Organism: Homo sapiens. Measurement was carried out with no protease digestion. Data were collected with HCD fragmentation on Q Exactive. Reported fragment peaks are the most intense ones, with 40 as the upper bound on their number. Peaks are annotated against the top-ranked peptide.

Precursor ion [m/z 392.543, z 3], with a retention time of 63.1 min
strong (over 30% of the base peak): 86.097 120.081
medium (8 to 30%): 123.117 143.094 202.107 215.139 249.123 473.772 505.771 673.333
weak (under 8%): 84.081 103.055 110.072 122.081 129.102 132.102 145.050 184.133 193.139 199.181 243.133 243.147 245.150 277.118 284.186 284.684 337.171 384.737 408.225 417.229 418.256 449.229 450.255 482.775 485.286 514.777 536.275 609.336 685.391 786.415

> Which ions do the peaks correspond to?
132.102 (y1); 536.275 (y4); 673.333 (y5); 337.171 (y5^2); 786.415 (y6); 450.255 (y7^2); 514.777 (y8^2); 277.118 (b2); 215.139 (y2-CH4SO); 609.336 (y5-CH4SO); 418.256 (y7-CH4SO^2); 482.775 (y8-CH4SO^2); 505.771 (y8-H2O^2); 249.123 (a2); 243.133 (int(EL)); 84.081 (imm K-NH3); 86.097 (imm L/I); 110.072 (imm H); 120.081 (imm F)

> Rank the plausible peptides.
* FELLHKEM(ox)L	firm